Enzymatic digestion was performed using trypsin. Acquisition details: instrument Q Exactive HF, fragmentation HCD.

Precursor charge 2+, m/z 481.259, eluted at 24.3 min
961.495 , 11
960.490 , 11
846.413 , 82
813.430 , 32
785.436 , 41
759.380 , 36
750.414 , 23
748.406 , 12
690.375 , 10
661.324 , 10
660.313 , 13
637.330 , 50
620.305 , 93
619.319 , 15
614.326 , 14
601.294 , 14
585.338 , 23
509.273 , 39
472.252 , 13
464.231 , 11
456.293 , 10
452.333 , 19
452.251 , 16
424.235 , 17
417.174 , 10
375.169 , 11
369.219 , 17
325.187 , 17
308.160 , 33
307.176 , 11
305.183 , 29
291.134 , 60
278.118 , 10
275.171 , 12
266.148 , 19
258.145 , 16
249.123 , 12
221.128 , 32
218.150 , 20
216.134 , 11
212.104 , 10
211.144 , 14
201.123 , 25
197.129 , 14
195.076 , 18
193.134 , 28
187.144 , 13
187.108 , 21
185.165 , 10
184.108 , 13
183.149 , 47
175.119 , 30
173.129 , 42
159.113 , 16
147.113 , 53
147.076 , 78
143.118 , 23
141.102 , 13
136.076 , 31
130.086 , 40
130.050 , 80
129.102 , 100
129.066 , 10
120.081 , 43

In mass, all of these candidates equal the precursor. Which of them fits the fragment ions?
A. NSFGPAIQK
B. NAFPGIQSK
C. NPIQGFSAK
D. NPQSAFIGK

Candidate C, NPIQGFSAK.

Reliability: 99%
Marked peaks:
m/z 129.102: y1-H2O
m/z 620.305: y6-NH3
m/z 147.113: y1
m/z 637.330: y6
m/z 120.081: immonium F
m/z 130.086: y1-NH3
m/z 509.273: y5
m/z 308.160: b3-NH3
m/z 305.183: y3
m/z 201.123: y2-NH3
m/z 750.414: y7
m/z 218.150: y2
m/z 195.076: b2-NH3
m/z 424.235: y8++
m/z 325.187: b3
m/z 452.251: y4
m/z 619.319: y6-H2O
m/z 184.108: a2
m/z 472.252: precursor-H2O++
m/z 307.176: b3-H2O
m/z 212.104: b2